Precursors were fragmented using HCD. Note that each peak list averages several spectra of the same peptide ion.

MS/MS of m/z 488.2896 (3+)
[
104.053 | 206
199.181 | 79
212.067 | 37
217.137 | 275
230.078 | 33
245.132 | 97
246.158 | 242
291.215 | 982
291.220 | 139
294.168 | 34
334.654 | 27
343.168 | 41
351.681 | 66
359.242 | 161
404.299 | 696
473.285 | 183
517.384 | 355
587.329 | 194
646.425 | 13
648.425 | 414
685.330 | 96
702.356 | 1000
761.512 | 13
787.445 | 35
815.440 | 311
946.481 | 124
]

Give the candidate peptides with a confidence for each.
{"(+144.10)-TLNNDIMLIK(+144.10)": "99%"}

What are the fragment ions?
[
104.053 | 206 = immonium M
199.181 | 79 = none
212.067 | 37 = none
217.137 | 275 = IM-CO internal
230.078 | 33 = ND internal
245.132 | 97 = IM internal
246.158 | 242 = b1+
291.215 | 982 = y1+
291.220 | 139 = none
294.168 | 34 = none
334.654 | 27 = none
343.168 | 41 = none
351.681 | 66 = none
359.242 | 161 = b2+
404.299 | 696 = y2+
473.285 | 183 = b3+
517.384 | 355 = y3+
587.329 | 194 = b4+
646.425 | 13 = none
648.425 | 414 = y4+
685.330 | 96 = b5-NH3+
702.356 | 1000 = b5+
761.512 | 13 = y5+
787.445 | 35 = a6+
815.440 | 311 = b6+
946.481 | 124 = b7+
]

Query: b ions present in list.
b1, b2, b3, b4, b5, b6 and b7.

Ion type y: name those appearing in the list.
y1, y2, y3, y4 and y5.

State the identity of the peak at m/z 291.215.
m/z 291.215, ion y1+, the last residue (K), charge 1+.